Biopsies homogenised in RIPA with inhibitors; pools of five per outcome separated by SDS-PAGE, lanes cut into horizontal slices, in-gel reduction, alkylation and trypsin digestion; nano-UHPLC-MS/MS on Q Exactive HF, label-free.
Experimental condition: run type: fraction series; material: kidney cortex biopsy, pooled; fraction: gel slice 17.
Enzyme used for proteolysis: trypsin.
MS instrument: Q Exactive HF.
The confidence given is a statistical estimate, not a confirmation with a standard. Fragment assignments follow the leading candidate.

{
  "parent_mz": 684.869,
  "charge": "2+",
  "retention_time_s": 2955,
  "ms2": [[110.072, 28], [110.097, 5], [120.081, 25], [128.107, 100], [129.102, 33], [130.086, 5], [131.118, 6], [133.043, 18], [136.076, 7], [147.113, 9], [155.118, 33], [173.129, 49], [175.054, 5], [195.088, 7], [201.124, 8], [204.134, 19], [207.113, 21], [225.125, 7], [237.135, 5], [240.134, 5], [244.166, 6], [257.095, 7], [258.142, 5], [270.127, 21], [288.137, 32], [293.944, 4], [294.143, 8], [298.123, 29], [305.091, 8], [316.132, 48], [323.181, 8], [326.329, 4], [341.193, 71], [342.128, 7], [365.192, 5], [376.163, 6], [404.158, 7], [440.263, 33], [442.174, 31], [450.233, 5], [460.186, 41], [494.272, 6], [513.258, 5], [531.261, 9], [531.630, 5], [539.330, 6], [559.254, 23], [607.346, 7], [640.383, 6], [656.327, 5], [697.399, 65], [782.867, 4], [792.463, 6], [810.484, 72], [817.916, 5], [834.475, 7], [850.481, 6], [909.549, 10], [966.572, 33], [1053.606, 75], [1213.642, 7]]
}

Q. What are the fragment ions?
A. a1 128.11 | y11 1053.61 | y8 810.48 | y3 341.19 | y7 697.40 | int. TV-CO 173.13 | b2 316.13 | b4 460.19 | y1-H2O 129.10 | y4 440.26 | y10 966.57 | a2 288.14 | b4-H2O 442.17 | b2-H2O 298.12 | imm. H 110.07 | b5 559.25 | y2 204.13 | imm. C(cam) 133.04 | y9 909.55 | y1 147.11 | a5 531.26 | y3-H2O 323.18 | int. C[Carbamidomethyl]SG 305.09 | int. TV 201.12 | int. C[Carbamidomethyl]SGV 404.16 | int. HG 195.09 | y12 1213.64 | y6 640.38 | y5 539.33 | int. VH 237.14 | y1-NH3 130.09

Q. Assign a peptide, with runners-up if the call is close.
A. [Acetyl]-LC[Carbamidomethyl]SGVLGTVVHGK - highly likely, 90%

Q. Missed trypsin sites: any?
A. Missed cleavages: none.